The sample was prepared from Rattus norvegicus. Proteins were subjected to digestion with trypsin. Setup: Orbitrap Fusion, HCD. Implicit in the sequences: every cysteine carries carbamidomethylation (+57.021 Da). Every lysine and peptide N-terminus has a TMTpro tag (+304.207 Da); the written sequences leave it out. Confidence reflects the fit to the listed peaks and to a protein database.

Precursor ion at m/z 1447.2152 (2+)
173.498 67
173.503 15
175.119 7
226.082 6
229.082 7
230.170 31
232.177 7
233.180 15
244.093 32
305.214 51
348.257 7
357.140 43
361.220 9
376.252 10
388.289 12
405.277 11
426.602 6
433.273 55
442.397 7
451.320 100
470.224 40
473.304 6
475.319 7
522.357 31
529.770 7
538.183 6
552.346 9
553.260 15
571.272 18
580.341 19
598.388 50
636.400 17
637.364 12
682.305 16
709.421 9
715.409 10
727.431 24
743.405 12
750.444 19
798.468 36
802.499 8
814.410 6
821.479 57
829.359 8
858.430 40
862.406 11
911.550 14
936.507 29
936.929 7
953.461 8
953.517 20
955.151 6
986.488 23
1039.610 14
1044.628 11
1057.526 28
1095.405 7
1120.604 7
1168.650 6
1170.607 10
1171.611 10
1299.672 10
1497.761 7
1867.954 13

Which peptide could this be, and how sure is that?
- QFYDQALQQAVMDDDANNAK (very strong)

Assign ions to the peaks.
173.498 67 n/a
173.503 15 n/a
175.119 7 n/a
226.082 6 n/a
229.082 7 n/a
230.170 31 n/a
232.177 7 n/a
233.180 15 n/a
244.093 32 n/a
305.214 51 tag ion
348.257 7 n/a
357.140 43 n/a
361.220 9 n/a
376.252 10 n/a
388.289 12 n/a
405.277 11 a(1)
426.602 6 n/a
433.273 55 b(1)
442.397 7 n/a
451.320 100 y(1)
470.224 40 n/a
473.304 6 n/a
475.319 7 n/a
522.357 31 y(2)
529.770 7 n/a
538.183 6 n/a
552.346 9 a(2)
553.260 15 n/a
571.272 18 n/a
580.341 19 b(2)
598.388 50 n/a
636.400 17 y(3)
637.364 12 n/a
682.305 16 n/a
709.421 9 n/a
715.409 10 a(3)
727.431 24 n/a
743.405 12 b(3)
750.444 19 y(4)
798.468 36 n/a
802.499 8 n/a
814.410 6 n/a
821.479 57 y(5)
829.359 8 n/a
858.430 40 b(4)
862.406 11 n/a
911.550 14 n/a
936.507 29 y(6)
936.929 7 n/a
953.461 8 n/a
953.517 20 n/a
955.151 6 n/a
986.488 23 b(5)
1039.610 14 n/a
1044.628 11 n/a
1057.526 28 b(6)
1095.405 7 n/a
1120.604 7 n/a
1168.650 6 n/a
1170.607 10 b(7)
1171.611 10 b(7) M+1
1299.672 10 n/a
1497.761 7 b(10)
1867.954 13 n/a